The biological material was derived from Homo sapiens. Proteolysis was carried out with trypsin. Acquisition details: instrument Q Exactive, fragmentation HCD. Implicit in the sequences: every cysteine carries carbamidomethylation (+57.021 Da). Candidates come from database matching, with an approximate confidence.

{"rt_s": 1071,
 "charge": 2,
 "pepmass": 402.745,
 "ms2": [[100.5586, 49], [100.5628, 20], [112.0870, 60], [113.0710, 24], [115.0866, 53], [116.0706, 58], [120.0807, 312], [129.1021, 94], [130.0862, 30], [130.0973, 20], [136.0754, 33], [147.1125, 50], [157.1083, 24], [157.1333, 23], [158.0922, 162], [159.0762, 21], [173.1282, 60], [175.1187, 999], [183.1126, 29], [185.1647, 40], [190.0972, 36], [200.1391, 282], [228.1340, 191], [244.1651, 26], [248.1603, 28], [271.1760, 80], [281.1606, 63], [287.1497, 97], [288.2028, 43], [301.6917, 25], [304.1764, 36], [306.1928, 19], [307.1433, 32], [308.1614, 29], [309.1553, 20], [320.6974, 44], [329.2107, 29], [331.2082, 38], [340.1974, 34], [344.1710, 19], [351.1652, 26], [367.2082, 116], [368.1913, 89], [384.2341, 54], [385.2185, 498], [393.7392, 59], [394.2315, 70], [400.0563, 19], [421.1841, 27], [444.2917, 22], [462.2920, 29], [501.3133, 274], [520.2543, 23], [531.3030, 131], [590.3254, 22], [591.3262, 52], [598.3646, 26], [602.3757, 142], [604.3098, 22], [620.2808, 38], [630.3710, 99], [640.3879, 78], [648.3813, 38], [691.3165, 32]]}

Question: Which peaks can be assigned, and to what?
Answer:
ion	m/z
y1 +R	175.1187
y3 +GV	331.2082
y4 +L	444.2917
y5 +G	501.3133
y6++ +R	329.2107
b2 +FR	304.1764
b5 +GLG	531.3030
b6 +V	630.3710
y1-H2O	157.1083
y1-NH3	158.0922
y6-NH3	640.3879
y6-NH3++	320.6974
b2-NH3	287.1497
b3-NH3	344.1710
a6	602.3757
precursor-H2O++	393.7392
precursor-NH3++	394.2315
internal GLG	228.1340
internal RGLG	384.2341
immonium R-NH3	112.0870
immonium F	120.0807

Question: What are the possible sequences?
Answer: FRGLGVR (0.99)

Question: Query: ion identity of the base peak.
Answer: The identity of the m/z 175.1187 peak is y1: the last residue (R), charge 1+.